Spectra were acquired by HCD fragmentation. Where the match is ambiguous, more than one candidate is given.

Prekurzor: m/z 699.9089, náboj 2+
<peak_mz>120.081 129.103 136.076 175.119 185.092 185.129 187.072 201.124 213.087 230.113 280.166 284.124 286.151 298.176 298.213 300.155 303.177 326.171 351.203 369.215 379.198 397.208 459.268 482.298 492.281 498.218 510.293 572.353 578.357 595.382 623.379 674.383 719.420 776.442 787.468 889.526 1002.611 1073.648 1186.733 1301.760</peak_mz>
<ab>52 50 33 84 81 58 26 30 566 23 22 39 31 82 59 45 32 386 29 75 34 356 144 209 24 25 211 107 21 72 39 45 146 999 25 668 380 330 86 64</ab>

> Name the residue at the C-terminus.
The residue is arginine (R).

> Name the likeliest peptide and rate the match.
PDIALLGFLGVQR
Posterior probability: 99%

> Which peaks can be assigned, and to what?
{"120.08": "immonium F", "175.12": "y(1)", "185.09": "a(2)", "185.13": "IA internal", "213.09": "b(2)", "286.15": "y(2)-NH3", "298.18": "a(3)", "298.21": "IAL internal", "300.16": "DIA internal", "303.18": "y(2)", "326.17": "b(3)", "369.22": "a(4)", "379.20": "b(4)-H2O", "397.21": "b(4)", "459.27": "y(4)", "482.30": "a(5)", "492.28": "b(5)-H2O", "510.29": "b(5)", "572.35": "y(5)", "595.38": "a(6)", "623.38": "b(6)", "719.42": "y(6)", "776.44": "y(7)", "889.53": "y(8)", "1002.61": "y(9)", "1073.65": "y(10)", "1186.73": "y(11)", "1301.76": "y(12)"}

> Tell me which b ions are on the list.
b2, b3, b4, b5 and b6.

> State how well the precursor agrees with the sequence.
Against the calculated m/z of 699.9088, the error is +0.1 ppm.

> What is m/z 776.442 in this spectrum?
You are looking at y(7) at m/z 776.442, which corresponds to the last 7 residues (GFLGVQR), charge 1+.

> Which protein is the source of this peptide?
Alsin (ALS2, Q96Q42), residues 1515 to 1527.